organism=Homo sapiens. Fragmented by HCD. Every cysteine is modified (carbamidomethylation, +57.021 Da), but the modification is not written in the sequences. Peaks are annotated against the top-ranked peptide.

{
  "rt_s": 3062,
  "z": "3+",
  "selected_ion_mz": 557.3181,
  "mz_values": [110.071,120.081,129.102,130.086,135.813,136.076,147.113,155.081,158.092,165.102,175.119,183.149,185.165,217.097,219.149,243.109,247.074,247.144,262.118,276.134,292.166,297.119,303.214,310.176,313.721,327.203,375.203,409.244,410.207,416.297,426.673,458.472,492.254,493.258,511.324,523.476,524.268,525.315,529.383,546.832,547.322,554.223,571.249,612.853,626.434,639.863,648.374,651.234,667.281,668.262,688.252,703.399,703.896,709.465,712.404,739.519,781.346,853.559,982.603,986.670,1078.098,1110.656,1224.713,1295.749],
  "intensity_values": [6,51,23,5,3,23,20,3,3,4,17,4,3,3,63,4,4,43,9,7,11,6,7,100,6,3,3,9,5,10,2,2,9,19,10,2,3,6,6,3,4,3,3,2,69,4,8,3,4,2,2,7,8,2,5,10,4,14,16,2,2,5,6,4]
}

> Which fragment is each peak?
y5 626.434
a2 219.149
imm F 120.081
b2 247.144
y1 175.119
y8 982.603
y7 853.559
y6 739.519
y3 416.297
y12-NH3++ 703.896
y11++ 648.374
internal FQ 276.134
y2 303.214
y12-H2O++ 703.399
y5++ 313.721
y4 529.383
y10 1224.713
y9 1110.656
y12++ 712.404
y11 1295.749
y11-NH3++ 639.863
internal NQ 243.109
y9-NH3++ 547.322
b3 375.203
y9-H2O++ 546.832
y1-NH3 158.092
y10++ 612.853

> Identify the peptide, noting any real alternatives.
VFQANQENLPILKR 99%

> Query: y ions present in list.
y1, y2, y3, y4, y5, y6, y7, y8, y9, y10, y11 and y12.

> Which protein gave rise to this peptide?
Sodium/potassium-transporting ATPase subunit alpha-1 (ATP1A1, P05023), residues 432 to 445.